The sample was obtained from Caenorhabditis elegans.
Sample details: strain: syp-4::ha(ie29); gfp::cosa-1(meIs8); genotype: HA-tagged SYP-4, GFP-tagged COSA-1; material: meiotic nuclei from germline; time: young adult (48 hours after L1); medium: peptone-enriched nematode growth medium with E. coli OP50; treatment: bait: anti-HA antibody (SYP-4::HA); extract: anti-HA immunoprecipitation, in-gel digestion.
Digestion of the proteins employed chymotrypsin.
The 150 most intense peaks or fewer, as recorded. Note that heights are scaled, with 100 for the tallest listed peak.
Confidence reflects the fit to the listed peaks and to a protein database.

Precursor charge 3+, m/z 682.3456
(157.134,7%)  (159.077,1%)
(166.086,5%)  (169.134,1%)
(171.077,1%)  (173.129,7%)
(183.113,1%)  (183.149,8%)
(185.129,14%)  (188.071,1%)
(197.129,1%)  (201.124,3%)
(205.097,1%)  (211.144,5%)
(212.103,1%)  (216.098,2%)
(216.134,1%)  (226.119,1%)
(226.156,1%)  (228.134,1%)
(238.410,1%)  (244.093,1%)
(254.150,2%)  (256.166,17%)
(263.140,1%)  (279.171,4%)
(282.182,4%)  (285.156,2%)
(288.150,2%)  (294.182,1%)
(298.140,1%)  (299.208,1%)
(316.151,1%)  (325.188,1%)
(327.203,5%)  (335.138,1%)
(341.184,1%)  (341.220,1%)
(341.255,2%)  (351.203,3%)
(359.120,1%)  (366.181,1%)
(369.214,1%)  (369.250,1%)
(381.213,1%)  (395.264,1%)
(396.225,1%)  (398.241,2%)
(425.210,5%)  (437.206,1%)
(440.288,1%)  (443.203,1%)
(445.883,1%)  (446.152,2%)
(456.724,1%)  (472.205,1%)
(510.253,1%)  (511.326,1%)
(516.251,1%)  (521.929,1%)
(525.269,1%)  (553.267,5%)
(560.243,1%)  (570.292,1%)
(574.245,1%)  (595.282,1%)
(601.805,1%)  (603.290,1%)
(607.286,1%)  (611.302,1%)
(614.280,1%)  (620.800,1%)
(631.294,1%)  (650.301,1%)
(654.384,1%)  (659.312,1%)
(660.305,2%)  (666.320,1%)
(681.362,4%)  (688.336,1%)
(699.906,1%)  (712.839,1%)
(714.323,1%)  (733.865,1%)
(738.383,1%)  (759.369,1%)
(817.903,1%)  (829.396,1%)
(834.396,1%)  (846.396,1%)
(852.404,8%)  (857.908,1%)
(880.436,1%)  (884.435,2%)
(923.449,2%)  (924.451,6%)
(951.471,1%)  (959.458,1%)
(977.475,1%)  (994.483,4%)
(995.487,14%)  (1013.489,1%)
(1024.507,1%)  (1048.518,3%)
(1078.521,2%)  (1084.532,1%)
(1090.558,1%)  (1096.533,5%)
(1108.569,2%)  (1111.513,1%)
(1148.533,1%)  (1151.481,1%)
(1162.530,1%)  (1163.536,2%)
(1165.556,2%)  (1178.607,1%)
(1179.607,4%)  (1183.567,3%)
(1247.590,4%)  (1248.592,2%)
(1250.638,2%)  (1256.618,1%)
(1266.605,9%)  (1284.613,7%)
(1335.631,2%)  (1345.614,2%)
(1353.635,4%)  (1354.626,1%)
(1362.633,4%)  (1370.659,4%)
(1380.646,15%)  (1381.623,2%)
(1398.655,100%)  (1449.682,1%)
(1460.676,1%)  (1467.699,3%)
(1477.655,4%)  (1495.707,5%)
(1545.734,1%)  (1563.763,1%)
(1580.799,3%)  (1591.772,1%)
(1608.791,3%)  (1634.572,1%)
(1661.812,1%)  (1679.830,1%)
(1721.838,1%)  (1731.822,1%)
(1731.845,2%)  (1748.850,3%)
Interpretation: RMHQKGQETSTNPIASIF
Posterior probability: 99%
Modifications: none
Chemical formula: C87H141N27O28S
Calculated mass: 2044.0160 Da
Error: -0.5 ppm
Bonds covered: 15 of 17
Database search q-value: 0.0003
From protein: Isocitrate dehydrogenase [NADP] (idh-1, H9G2T4)
Position in protein: 339-356
Organism: Caenorhabditis elegans
Residues whose order the peaks leave open: R1-M2, Q7-E8
Ions assigned: internal IA-CO 157.134, internal AS 159.077, y1 166.086, internal SI-CO 173.129, internal SI-H2O 183.113, internal PI-CO 183.149, internal IA 185.129, internal SI 201.124, internal PI 211.144, internal NP 212.103, internal TN 216.098, y2 279.171, internal PIA 282.182, b2 288.150, internal NPI 325.188, b5^2 341.184, internal PIAS 369.214, internal NPIA 396.225, b3 425.210, a4 525.269, b4 553.267, b6 738.383, b8-H2O 977.475, b8 995.487, b9-H2O 1078.521, b9 1096.533, b10-H2O 1165.556, b10 1183.567, a11 1256.618, b11-H2O 1266.605, b11 1284.613, a12 1370.659, b12-H2O 1380.646, b12-NH3 1381.623, b12 1398.655, b13 1495.707, a14 1580.799, b14-NH3 1591.772, b14 1608.791, b15-H2O 1661.812, b15 1679.830, b16-H2O 1748.850